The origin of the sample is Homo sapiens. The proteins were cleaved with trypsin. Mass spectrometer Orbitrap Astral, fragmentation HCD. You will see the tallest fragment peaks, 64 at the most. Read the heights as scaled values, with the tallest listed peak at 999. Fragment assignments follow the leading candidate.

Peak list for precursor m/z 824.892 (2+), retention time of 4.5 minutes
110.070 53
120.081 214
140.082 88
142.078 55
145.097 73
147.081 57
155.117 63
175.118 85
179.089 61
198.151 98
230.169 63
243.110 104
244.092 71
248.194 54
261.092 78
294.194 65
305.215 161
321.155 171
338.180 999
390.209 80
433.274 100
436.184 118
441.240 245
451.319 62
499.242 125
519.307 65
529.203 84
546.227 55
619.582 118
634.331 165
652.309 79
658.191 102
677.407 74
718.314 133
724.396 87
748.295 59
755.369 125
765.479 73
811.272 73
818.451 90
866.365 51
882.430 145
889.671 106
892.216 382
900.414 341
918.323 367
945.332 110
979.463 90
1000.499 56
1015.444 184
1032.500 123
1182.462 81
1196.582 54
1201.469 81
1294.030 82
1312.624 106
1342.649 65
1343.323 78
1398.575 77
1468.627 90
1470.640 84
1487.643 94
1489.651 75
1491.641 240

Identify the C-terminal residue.
R, that is, arginine.

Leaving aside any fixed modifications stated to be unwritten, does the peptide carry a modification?
Yes. Modification(s): a TMTpro tag on the N-terminus.

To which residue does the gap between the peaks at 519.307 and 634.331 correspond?
Difference 115.024, in line with aspartate (D) (residue mass 115.027).

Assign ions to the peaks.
{"y1": 175.118, "y2": 338.180, "y5": 652.309, "y7": 900.414, "y8": 1015.444, "b2": 519.307, "b3": 634.331, "b8": 1196.582, "y2-NH3": 321.155, "y3-NH3": 436.184, "b6-H2O": 979.463, "immonium F": 120.081, "cleaved tag": 305.215}

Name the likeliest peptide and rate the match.
(+304.21)-VDDDFTAQDYR
Reliability: 99%
Runners-up: none